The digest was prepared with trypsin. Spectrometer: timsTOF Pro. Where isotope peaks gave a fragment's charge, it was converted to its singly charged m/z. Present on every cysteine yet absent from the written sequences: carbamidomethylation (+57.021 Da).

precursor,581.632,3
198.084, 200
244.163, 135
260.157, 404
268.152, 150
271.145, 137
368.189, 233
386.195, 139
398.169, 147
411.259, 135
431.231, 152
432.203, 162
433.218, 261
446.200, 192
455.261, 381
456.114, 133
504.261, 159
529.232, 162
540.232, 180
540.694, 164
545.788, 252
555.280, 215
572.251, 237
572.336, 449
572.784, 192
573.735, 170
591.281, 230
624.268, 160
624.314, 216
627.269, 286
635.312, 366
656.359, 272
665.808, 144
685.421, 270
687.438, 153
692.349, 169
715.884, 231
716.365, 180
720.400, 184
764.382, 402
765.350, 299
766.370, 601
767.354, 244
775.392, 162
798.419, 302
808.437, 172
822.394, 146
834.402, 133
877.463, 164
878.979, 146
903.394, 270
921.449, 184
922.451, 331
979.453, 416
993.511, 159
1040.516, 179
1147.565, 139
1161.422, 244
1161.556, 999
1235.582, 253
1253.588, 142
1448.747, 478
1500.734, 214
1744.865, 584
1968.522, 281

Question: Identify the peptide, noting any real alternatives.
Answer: FFHSVTDSHLTVQPK
Confidence in the match: very strong, 99%

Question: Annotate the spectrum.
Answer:
y(2) 244.163
y(5) 572.336
y(6) 685.421
y(8)++ 455.261
y(12)++ 656.359
y(13) 1448.747
y(14)++ 798.419
b(3) 432.203
y(9)-NH3++ 504.261
y(13)-H2O++ 715.884
y(13)-NH3++ 716.365
b(8)-H2O 903.394

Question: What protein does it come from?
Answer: Beta-galactosidase (Gm1110, F6Y113), residues 364 to 378.

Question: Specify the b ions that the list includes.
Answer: b3.